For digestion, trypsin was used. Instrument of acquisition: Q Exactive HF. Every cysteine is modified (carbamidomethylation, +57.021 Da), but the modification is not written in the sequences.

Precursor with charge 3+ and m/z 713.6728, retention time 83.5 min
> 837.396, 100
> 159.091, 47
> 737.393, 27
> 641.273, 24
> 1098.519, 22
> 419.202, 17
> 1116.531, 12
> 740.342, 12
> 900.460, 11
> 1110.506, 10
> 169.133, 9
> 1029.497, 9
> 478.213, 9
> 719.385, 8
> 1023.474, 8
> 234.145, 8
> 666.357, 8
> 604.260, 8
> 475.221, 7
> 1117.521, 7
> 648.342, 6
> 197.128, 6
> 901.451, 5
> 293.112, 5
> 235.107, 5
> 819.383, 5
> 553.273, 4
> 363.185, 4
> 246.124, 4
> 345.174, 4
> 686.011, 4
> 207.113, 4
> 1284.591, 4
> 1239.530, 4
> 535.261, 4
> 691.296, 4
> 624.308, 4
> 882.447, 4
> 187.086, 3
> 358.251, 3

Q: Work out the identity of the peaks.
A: y_2+ +SK = 234.15, y_3+ +E = 363.19, y_4+ +D = 478.21, y_5+ +Y = 641.27, y_6+ +V = 740.34, y_7+ +P = 837.40, y_7++ = 419.20, y_8+ +W = 1023.47, y_9+ +S = 1110.51, b_6+ = 553.27, b_7+ +I = 666.36, b_8+ +A = 737.39, b_9+ +Y = 900.46, b_10+ +E = 1029.50, b_11+ +S = 1116.53, y_3-H2O+ = 345.17, y_7-H2O+ = 819.38, b_6-H2O+ = 535.26, b_7-H2O+ = 648.34, b_8-H2O+ = 719.39, b_9-H2O+ = 882.45, b_11-H2O+ = 1098.52, b_12-H2O+ = 1284.59, int PV-CO = 169.13, int PV = 197.13, int AY-CO = 207.11, int AY = 235.11, int YE = 293.11, int PVYD = 475.22, int PVYDE = 604.26, int PVYDES = 691.30, W immonium = 159.09

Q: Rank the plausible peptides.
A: LGHTGSIAYESWPVYDESK
Confidence in the match: 99%

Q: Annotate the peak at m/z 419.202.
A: You are looking at y_7++ at m/z 419.202, which corresponds to the last 7 residues (PVYDESK), charge 2+.